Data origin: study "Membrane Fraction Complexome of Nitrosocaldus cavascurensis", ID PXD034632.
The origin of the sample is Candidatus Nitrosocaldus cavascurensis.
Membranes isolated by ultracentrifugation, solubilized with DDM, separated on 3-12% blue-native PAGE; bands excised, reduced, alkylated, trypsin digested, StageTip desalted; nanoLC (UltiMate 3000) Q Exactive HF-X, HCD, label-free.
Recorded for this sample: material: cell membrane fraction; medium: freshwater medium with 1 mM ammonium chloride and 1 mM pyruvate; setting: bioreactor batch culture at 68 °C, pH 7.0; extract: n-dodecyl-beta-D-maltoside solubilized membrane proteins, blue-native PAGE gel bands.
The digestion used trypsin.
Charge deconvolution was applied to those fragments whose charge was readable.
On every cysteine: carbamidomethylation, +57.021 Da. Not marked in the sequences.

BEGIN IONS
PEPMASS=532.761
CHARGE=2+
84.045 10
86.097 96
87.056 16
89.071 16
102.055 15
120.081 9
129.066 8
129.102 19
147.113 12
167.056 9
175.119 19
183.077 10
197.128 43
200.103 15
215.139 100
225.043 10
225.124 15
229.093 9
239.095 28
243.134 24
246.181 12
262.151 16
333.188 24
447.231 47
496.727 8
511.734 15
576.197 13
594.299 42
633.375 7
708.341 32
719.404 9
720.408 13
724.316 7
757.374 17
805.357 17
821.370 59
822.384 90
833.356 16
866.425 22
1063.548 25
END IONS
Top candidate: EINNFNASR
Est. probability: 99%
Could also be: none in contention
Modifications: none | Explained intensity: 60% | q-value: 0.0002 | Observed mass: 1063.507 Da
Fragment assignments: [(175.12, "y1"), (262.15, "y2"), (333.19, "y3"), (447.23, "y4"), (594.30, "y5"), (708.34, "y6"), (822.38, "y7"), (243.13, "b2"), (805.36, "y7-NH3"), (225.12, "b2-H2O"), (102.06, "a1"), (215.14, "a2"), (229.09, "int NN"), (84.05, "E-H2O immonium"), (86.10, "L/I immonium"), (87.06, "N immonium"), (120.08, "F immonium")]